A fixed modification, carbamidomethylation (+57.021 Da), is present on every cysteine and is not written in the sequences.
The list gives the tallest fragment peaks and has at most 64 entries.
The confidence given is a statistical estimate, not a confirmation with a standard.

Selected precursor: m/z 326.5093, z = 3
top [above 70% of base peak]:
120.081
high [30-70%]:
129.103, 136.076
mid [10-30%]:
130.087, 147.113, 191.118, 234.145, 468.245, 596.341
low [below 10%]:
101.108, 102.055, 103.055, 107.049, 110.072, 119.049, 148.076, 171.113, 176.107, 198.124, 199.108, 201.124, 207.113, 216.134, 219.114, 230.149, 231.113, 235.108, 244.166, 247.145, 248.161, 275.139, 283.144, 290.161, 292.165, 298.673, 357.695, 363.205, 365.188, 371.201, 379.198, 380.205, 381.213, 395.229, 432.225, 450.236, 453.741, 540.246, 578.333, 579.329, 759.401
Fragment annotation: 101.108: immonium K, 120.081: immonium F, 129.103: y1-H2O, 130.087: y1-NH3, 136.076: immonium Y, 147.113: y1, 191.118: a2, 207.113: internal SF-CO, 216.134: y2-H2O, 219.114: b2, 234.145: y2, 235.108: internal SF, 290.161: y5-NH3²⁺, 292.165: internal YK, 298.673: y5²⁺, 363.205: y3-H2O, 371.201: y6-H2O²⁺, 379.198: internal YKS, 380.205: y6²⁺, 381.213: y3, 450.236: y4-H2O, 453.741: y7²⁺, 468.245: y4, 578.333: y5-H2O, 596.341: y5, 759.401: y6
Match: AFYKSFSK, probability 99%
PTMs: none
Formula: C48H68N10O12
Mass error: +4.3 ppm
Backbone bonds with an ion: 7 of 7
Source protein: Endoplasmin (HSP90B1, P14625)
Residues: 357-364
Species: Homo sapiens
Measured neutral mass: 976.506 Da
Order not fixed by the main ion series: none

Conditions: The sample derives from Homo sapiens. Experimental condition: method: Q Exactive, LC-MS/MS. Digested with trypsin. Frag. method: HCD.